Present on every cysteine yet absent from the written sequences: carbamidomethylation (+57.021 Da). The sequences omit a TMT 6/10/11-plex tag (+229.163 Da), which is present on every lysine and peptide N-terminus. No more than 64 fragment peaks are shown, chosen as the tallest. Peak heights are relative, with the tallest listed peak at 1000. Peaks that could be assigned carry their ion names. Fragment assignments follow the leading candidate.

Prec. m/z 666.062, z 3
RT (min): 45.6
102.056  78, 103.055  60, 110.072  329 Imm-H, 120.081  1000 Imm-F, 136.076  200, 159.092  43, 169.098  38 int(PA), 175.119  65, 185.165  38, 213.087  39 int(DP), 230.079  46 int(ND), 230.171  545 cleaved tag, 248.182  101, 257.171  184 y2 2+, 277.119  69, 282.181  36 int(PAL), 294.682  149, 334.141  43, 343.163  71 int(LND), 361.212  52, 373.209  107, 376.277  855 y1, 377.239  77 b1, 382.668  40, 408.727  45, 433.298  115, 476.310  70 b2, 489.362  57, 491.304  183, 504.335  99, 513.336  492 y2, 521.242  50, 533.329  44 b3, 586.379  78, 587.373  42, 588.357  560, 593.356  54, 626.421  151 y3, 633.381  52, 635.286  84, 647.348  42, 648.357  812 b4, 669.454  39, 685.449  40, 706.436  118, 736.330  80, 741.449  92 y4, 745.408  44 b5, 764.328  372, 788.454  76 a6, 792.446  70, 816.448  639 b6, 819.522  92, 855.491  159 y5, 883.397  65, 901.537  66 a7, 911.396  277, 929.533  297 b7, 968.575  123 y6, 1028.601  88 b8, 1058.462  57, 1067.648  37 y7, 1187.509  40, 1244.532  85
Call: FVGDPALVLNDIHK, very strong, 99%
Modified residues: only the fixed ones
Molecular formula: C87[13C]8H152N20[15N]2O24
Monoisotopic mass: 1995.1559 Da
Matched intensity: 63%
Bonds covered: 13 of 13
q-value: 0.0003
Protein: Dystroglycan 1 (DAG1, Q14118)
Protein positions: 612-625
Neutral mass: 1995.164 Da

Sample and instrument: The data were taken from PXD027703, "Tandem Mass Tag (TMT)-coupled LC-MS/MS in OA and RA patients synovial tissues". Sample: Homo sapiens. Sample conditions: run type: fraction series; material: synovial tissue; mixed groups: rheumatoid arthritis pools and osteoarthritis pools; extract: high pH reversed-phase peptide fraction. The proteins were cleaved with trypsin. Which instrument and fragmentation? Q Exactive and HCD.